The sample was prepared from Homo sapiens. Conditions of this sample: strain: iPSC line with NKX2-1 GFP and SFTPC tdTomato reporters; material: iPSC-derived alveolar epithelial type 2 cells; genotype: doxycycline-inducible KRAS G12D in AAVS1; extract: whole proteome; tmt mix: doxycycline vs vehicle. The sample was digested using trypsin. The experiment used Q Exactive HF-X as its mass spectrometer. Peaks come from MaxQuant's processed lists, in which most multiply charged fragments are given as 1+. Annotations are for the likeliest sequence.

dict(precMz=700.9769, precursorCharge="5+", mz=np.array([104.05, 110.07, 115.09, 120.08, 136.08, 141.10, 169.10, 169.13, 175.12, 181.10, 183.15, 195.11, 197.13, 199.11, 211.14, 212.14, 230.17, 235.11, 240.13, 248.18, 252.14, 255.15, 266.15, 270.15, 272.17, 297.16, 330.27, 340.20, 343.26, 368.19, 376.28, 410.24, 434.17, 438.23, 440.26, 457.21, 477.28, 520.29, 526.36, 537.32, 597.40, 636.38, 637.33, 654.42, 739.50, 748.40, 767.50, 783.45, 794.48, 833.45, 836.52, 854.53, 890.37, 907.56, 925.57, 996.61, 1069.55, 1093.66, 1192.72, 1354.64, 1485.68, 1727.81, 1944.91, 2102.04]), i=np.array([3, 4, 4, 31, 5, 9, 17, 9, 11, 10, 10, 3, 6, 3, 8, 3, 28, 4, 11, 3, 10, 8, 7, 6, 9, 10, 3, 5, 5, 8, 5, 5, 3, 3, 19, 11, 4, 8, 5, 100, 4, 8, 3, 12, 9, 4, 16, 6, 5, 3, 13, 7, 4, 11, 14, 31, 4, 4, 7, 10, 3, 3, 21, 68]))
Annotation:
175.12 → y1
272.17 → y2
440.26 → y4
537.32 → y5
636.38 → y6
783.45 → y7
1069.55 → y10
526.36 → b3
597.40 → b4
654.42 → b5
767.50 → b6
854.53 → b7
925.57 → b8
996.61 → b9
1093.66 → b10
1192.72 → b11
255.15 → y2-NH3
520.29 → y5-NH3
836.52 → b7-H2O
907.56 → b8-H2O
330.27 → a1
739.50 → a6
141.10 → int(PA-CO)
169.10 → int(PA)
169.13 → int(PV-CO)
181.10 → int(PT-H2O)
183.15 → int(PL-CO)
195.11 → int(PP)
197.13 → int(PV)
199.11 → int(PT)
211.14 → int(PL)
240.13 → int(PAA)
252.14 → int(PTA-H2O)
266.15 → int(PPA)
270.15 → int(PTA)
297.16 → int(PAAG)
368.19 → int(PAAGA)
410.24 → int(PAAGL)
434.17 → int(DFGN)
438.23 → int(PTAPA)
457.21 → int(PLMD)
104.05 → imm(M)
120.08 → imm(F)
230.17 → tag ion
Top candidate: K(tmt)PAAGLSAAPVPTAPAAGAPLMDFGNDFVPPAPR
ID confidence: fairly high, 85%
Mods: a TMT 6/10/11-plex tag on K1; Elemental formula: C157[13C]4H251N40[15N]O44S; Matched intensity: 76%; Cleavages seen: 16 of 33; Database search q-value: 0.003; Stretches of unproven order: K1-A3, P12-F24, G25-D27, P31-A32